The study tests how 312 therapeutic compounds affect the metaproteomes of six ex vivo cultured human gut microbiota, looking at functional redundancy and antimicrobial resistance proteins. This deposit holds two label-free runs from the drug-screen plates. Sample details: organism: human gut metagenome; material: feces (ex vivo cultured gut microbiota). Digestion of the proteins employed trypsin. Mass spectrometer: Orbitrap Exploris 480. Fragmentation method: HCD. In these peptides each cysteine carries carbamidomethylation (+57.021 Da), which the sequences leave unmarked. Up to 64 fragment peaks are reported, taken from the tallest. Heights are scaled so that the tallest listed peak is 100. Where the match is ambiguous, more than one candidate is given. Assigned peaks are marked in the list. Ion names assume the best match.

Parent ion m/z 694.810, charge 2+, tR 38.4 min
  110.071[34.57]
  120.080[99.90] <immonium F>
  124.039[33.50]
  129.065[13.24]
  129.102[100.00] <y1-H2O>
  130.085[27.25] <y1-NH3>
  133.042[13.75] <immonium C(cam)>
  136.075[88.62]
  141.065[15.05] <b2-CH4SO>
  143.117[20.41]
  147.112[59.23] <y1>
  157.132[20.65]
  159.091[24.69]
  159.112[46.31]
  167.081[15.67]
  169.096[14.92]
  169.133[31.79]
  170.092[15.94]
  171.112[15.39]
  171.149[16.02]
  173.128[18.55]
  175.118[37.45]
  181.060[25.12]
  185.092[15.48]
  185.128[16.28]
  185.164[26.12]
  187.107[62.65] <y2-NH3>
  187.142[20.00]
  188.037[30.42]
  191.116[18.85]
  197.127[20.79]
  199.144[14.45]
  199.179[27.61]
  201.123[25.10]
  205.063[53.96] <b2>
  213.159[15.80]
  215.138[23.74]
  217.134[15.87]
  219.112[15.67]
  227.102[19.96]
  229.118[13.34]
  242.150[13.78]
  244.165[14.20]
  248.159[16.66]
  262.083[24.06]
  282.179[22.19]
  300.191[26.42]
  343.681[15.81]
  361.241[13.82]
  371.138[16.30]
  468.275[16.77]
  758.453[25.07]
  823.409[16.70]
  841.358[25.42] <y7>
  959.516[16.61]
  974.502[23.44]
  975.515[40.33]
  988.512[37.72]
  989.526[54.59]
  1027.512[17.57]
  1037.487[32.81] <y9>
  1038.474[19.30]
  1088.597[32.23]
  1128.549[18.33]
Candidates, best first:
* GM(+15.99)FPVFCVCAGK | fairly confident
PTMs: oxidation on M2
Monoisotopic mass: 1387.6087 Da
Matched intensity: 28%
Cleavages seen: 4 of 11
Observed mass: 1387.605 Da